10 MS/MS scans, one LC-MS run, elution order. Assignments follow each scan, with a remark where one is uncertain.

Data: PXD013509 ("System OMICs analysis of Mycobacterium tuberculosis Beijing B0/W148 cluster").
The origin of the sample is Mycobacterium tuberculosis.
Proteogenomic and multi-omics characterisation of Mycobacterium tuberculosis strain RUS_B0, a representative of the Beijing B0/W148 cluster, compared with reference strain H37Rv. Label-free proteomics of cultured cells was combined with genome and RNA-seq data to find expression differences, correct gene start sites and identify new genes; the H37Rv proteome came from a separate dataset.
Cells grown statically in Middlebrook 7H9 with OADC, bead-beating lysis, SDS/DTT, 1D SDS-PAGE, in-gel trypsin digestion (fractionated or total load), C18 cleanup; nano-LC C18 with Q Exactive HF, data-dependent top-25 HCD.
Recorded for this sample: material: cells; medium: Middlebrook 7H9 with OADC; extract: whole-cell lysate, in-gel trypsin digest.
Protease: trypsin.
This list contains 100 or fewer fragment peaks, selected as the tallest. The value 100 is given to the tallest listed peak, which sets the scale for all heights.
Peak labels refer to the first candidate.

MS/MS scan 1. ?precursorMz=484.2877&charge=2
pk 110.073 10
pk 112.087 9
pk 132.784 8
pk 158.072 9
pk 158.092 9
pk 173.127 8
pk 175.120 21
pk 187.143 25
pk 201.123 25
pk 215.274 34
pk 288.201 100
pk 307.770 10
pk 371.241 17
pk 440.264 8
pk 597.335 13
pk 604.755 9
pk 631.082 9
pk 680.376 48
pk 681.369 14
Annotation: 175.120 -> y1 +R; 288.201 -> y2 +L; 597.335 -> y5 +PPD; 371.241 -> b3 +TLR; 680.376 -> b6 +PPD; 158.092 -> y1-17; 187.143 -> a2; 112.087 -> R-17 immonium
Top candidate: TLRPPDLR - 0.90
Elemental formula: C42H74N14O12
Precursor error: -0.2 ppm
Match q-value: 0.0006
Residues the ladder does not order: T1-R3, P4-D6

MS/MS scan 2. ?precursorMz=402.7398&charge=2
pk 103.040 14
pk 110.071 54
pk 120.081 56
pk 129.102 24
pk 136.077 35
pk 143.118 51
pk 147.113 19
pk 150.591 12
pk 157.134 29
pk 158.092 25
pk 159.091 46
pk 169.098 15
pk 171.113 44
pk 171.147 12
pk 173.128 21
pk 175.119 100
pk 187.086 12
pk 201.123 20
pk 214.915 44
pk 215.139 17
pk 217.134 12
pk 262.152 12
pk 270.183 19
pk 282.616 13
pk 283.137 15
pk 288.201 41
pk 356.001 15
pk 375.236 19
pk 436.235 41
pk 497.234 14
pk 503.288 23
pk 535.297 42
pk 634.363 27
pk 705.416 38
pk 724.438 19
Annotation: 175.119 -> y1 +R; 436.235 -> y4 +FGG; 535.297 -> y5 +V; 634.363 -> y6 +V; 705.416 -> y7 +A; 171.113 -> b2 +VA; 270.183 -> b3 +V; 158.092 -> y1-17; 143.118 -> a2; 120.081 -> F immonium
Top candidate: VAVVFGGR - 0.99
Elemental formula: C37H61N11O9
Precursor error: -0.4 ppm
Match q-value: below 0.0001
Residues the ladder does not order: F5-G7

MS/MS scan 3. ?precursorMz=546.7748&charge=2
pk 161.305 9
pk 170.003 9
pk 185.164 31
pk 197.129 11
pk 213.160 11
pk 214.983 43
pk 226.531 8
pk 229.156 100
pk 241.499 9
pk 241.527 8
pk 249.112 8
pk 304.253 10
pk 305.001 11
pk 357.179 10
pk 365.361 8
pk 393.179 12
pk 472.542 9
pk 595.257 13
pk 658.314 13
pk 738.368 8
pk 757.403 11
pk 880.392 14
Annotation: 393.179 -> y3 +MDK; 595.257 -> y5 +AM; 880.392 -> y8 +DAV; 213.160 -> b2 +LV; 185.164 -> a2; 357.179 -> DAVA internal
Top candidate: LVDAVAMMDK - 0.90
Elemental formula: C46H81N11O15S2
Precursor error: -0.4 ppm
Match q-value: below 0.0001
Residues the ladder does not order: L1-V2, D3-V5, A6-M7, M8-K10

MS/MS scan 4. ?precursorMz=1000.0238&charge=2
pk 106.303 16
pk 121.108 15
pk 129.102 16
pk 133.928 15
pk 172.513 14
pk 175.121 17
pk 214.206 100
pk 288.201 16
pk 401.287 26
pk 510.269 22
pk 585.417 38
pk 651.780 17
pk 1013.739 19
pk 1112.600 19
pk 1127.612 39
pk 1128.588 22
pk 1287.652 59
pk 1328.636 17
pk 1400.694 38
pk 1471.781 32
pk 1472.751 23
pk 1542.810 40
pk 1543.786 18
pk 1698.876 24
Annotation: 175.121 -> y1 +R; 288.201 -> y2 +L; 401.287 -> y3 +I; 585.417 -> y5 +AL; 1127.612 -> y12; 1287.652 -> y13 +C(+57.02); 1471.781 -> y15 +AL; 1542.810 -> y16 +A; 1698.876 -> y18 +GV; 510.269 -> b7-18
Top candidate: GSGVGVAALC(+57.02)GAGGQGDALILR - 0.90
Elemental formula: C83H143N27O28S
Precursor error: +0.7 ppm
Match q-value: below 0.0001
Residues the ladder does not order: G1-V4, G5-V6, A8-L9, G11-D17, A18-L19

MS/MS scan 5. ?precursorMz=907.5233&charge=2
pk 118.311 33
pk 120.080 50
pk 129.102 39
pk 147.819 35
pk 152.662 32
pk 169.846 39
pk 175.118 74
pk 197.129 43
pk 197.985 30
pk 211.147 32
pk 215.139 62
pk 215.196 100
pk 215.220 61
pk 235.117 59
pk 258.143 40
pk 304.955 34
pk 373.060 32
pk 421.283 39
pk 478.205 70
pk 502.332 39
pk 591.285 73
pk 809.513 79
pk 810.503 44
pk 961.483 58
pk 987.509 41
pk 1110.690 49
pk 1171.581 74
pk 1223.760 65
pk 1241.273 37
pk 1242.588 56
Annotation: 502.332 -> y4; 809.513 -> y7 +PPI; 1110.690 -> y10 +TLS; 1223.760 -> y11 +L; 478.205 -> b4; 591.285 -> b5 +I; 129.102 -> y1-18; 258.143 -> y2-18; 987.509 -> b9-18; 421.283 -> PPIL internal
Top candidate: ENPHILTLSPPILLEK - 0.90
Elemental formula: C84H140N20O24
Precursor error: -1.6 ppm
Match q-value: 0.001
Residues the ladder does not order: E1-H4, T7-S9, P10-I12, L13-K16

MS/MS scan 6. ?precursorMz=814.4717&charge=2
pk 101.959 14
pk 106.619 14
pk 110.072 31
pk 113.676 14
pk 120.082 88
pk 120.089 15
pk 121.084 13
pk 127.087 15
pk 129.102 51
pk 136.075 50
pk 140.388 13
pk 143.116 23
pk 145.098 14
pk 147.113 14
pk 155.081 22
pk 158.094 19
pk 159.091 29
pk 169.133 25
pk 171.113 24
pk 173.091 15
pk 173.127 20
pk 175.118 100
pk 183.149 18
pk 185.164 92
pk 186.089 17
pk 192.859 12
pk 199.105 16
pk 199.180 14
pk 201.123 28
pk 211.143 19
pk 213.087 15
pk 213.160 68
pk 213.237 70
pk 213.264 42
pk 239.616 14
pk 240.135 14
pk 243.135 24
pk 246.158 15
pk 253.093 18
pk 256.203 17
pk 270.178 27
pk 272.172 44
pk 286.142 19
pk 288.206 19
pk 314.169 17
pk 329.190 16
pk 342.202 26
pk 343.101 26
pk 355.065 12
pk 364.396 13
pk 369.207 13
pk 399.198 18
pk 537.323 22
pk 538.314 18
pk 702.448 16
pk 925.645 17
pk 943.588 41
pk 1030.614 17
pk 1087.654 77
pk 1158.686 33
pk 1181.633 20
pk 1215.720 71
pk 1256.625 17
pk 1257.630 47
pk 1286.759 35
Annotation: 175.118 -> y1 +R; 288.206 -> y2 +L; 702.448 -> y6; 943.588 -> y9 +GAL; 1030.614 -> y10 +S; 1087.654 -> y11 +G; 1158.686 -> y12 +A; 1215.720 -> y13 +G; 1286.759 -> y14 +A; 213.160 -> b2 +VL; 342.202 -> b3 +E; 158.094 -> y1-17; 185.164 -> a2; 186.089 -> GAG internal
Top candidate: VLEAGAGSGALTLSLLR - 0.99
Elemental formula: C71H126N20O23
Precursor error: -1.0 ppm
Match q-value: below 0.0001
Residues the ladder does not order: V1-L2, G9-L11, T12-L15

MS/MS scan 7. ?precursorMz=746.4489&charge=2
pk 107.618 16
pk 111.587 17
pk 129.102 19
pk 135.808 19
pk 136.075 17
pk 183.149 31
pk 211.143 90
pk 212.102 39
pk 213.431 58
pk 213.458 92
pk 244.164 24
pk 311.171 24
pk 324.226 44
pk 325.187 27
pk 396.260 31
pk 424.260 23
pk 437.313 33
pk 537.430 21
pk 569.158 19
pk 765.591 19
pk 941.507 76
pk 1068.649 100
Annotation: 1068.649 -> y10; 211.143 -> b2 +LP; 325.187 -> b3 +N; 424.260 -> b4 +V; 183.149 -> a2; 396.260 -> a4; 311.171 -> PNV internal
Top candidate: LPNVPIVALVETAR - 0.60

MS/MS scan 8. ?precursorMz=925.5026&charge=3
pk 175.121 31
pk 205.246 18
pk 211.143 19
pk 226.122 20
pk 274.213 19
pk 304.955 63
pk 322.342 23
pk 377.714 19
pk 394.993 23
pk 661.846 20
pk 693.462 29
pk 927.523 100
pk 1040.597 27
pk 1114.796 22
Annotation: 175.121 -> y1 +R; 927.523 -> y8; 1040.597 -> y9 +L; 661.846 -> b13^2; 211.143 -> LP internal
Top candidate: HGELLGGHLVGHDVAELLPELTLAQR - 0.60

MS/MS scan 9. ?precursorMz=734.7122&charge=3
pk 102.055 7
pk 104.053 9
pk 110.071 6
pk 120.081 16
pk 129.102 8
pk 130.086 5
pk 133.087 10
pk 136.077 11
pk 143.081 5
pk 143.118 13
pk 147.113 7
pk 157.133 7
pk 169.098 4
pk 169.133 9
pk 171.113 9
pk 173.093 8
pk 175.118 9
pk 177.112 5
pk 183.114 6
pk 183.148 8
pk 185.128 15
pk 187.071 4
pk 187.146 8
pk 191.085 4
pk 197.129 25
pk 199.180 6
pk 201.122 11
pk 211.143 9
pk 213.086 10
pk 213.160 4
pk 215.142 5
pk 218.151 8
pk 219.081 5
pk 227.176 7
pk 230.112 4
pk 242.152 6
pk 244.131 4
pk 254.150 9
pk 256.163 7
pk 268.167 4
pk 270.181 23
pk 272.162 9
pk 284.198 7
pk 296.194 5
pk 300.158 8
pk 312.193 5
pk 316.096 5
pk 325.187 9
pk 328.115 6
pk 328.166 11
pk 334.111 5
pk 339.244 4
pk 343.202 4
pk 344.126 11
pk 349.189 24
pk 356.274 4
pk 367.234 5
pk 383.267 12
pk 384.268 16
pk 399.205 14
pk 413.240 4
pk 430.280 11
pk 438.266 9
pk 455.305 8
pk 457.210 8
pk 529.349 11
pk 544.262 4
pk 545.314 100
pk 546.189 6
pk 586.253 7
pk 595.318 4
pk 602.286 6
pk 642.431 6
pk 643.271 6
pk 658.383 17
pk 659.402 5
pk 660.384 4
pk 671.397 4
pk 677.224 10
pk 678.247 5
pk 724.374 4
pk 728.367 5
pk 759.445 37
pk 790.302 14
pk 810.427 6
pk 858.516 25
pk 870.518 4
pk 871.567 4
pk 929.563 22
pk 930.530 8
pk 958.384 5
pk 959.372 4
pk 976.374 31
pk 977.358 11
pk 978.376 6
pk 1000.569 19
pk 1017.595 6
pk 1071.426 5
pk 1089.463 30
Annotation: 147.113 -> y1 +K; 218.151 -> y2 +A; 349.189 -> y3 +M; 545.314 -> y5 +PV; 658.383 -> y6 +I; 759.445 -> y7 +T; 858.516 -> y8 +V; 929.563 -> y9 +A; 1000.569 -> y10 +A; 219.081 -> b2 +MS; 334.111 -> b3 +D; 546.189 -> b5 +PD; 677.224 -> b6 +M; 790.302 -> b7 +I; 976.374 -> b9 +EG; 1089.463 -> b10 +I; 129.102 -> y1-18; 130.086 -> y1-17; 201.122 -> y2-17; 316.096 -> b3-18; 191.085 -> a2; 242.152 -> AAV internal; 254.150 -> AVT-18 internal; 272.162 -> AVT internal; 284.198 -> GII internal; 300.158 -> IEG internal; 312.193 -> TIP internal; 328.115 -> DPD internal; 344.126 -> PDM internal; 399.205 -> PVMA internal; 413.240 -> IEGI internal; 457.210 -> PDMI internal; 586.253 -> PDMIE internal; 102.055 -> E immonium; 104.053 -> M immonium
Top candidate: MSDPDMIEGIIAAVTIPVMAK - 0.99
Elemental formula: C96H164N22O30S3
Precursor error: +0.1 ppm
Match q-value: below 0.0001
Residues the ladder does not order: M1-S2, P4-D5, E8-G9, P17-V18

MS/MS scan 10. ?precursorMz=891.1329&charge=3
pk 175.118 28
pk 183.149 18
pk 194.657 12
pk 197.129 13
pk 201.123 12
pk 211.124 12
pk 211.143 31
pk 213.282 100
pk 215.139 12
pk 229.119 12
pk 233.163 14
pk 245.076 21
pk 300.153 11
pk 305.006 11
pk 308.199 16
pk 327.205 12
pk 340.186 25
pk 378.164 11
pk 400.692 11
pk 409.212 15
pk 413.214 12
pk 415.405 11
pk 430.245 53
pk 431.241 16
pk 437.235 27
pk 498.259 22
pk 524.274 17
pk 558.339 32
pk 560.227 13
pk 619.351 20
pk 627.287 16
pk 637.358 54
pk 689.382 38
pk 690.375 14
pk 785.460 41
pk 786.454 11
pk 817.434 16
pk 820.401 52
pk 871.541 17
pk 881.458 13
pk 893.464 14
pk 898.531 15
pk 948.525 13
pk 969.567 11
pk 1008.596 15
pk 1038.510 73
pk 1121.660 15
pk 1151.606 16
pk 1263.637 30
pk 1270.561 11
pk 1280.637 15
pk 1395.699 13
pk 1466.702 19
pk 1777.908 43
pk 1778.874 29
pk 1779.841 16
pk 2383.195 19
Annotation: 175.118 -> y1 +R; 430.245 -> y4 +PSA; 558.339 -> y5 +K; 689.382 -> y6 +M; 820.401 -> y7 +M; 1038.510 -> y9 +FA; 1151.606 -> y10 +I; 1280.637 -> y11 +E; 1395.699 -> y12 +D; 1466.702 -> y13 +A; 1777.908 -> y16 +PTL; 413.214 -> y4-17; 1263.637 -> y11-17; 300.153 -> LAD internal; 308.199 -> LPP internal; 340.186 -> PLE internal; 498.259 -> PTLAD internal; 524.274 -> PPLES internal; 637.358 -> PPLESI internal
Top candidate: SGLPPLESIPTLADEIFAMMKPSAR - 0.90
Elemental formula: C119H195N29O36S2
Precursor error: +0.3 ppm
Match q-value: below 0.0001
Residues the ladder does not order: S1-I9, P10-L12, F17-A18, P22-A24